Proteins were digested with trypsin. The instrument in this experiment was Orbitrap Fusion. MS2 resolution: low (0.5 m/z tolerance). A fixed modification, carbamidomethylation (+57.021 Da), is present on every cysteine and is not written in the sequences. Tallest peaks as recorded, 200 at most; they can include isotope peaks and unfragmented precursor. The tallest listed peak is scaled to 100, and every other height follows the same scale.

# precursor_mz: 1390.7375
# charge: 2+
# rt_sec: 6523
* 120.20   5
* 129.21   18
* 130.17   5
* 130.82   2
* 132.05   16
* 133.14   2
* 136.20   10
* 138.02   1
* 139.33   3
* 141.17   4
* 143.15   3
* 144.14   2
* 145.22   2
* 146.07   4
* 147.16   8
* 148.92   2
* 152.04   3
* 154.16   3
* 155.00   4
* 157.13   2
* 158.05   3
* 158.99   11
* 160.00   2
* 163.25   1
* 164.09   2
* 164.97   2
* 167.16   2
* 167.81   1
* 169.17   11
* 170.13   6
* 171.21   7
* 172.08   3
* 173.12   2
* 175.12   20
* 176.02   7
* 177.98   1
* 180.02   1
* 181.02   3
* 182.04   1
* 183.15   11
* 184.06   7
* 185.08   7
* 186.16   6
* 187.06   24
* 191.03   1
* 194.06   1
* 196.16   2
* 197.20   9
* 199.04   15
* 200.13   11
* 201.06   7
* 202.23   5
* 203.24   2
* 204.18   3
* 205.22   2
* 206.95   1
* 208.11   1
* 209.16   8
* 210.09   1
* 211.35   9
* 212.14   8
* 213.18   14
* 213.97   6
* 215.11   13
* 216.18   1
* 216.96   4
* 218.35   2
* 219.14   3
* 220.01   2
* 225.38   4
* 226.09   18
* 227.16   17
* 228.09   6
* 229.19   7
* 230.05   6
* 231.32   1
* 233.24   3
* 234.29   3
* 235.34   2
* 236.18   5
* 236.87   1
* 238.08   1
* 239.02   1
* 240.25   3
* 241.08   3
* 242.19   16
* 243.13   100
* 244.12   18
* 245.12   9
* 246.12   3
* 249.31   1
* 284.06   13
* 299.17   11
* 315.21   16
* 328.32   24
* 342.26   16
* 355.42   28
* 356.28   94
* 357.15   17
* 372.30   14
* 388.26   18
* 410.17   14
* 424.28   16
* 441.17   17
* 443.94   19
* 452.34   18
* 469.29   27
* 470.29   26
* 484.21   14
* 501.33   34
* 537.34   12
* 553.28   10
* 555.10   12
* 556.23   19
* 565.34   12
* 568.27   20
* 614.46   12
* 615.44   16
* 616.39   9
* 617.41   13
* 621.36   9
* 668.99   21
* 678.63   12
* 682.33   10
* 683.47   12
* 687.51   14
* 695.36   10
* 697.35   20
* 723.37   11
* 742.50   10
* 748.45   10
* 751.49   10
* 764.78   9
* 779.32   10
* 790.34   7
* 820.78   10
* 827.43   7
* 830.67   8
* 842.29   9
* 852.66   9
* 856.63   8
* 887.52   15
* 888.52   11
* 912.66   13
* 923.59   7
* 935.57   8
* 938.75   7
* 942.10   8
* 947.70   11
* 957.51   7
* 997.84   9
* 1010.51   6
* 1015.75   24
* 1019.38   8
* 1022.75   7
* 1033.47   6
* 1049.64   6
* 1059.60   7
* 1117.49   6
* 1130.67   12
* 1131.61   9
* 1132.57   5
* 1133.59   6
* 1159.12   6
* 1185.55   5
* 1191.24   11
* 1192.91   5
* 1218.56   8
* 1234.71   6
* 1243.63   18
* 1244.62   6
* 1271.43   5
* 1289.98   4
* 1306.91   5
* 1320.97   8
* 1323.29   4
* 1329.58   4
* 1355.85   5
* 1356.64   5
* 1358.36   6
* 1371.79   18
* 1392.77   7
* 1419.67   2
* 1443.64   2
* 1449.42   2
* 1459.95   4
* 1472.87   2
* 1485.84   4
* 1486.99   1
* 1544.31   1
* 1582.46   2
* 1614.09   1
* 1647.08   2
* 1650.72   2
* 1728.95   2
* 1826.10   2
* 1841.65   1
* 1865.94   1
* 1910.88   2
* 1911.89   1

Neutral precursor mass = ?
Neutral mass: 2779.460 Da; formula: (m/z − 1.00728) × 2.

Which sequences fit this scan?
NQLLVDLGSELNLGAIDGAAEADLGALK
ID confidence: almost certain

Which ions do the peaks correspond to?
243.13 -> b_2, 356.28 -> b_3, 501.33 -> y_5, 469.29 -> b_4, 328.32 -> a_3, 568.27 -> b_5, 452.34 -> b_4-NH3, 388.26 -> y_4, 1371.79 -> y_15, 226.09 -> b_2-NH3, 129.21 -> y_1-H2O, 1243.63 -> y_13, 357.15 -> b_3 iso1, 242.19 -> y_2-H2O, 887.52 -> y_9, 687.51 -> y_7, 215.11 -> a_2, 1130.67 -> y_12, 683.47 -> b_6, 616.39 -> y_6, 1131.61 -> y_12 iso1, 147.16 -> y_1, 856.63 -> y_18²⁺, 923.59 -> b_9-NH3, 1392.77 -> b_13-NH3, 1244.62 -> y_13 iso1, 1049.64 -> y_22²⁺

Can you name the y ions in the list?
y1, y4, y5, y6, y7, y9, y12, y13, y15, y18 and y22.

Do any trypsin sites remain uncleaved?
None.

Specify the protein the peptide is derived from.
Fatty acid synthase (MSMEI_4637, I7GCU8), residues 1832 to 1859.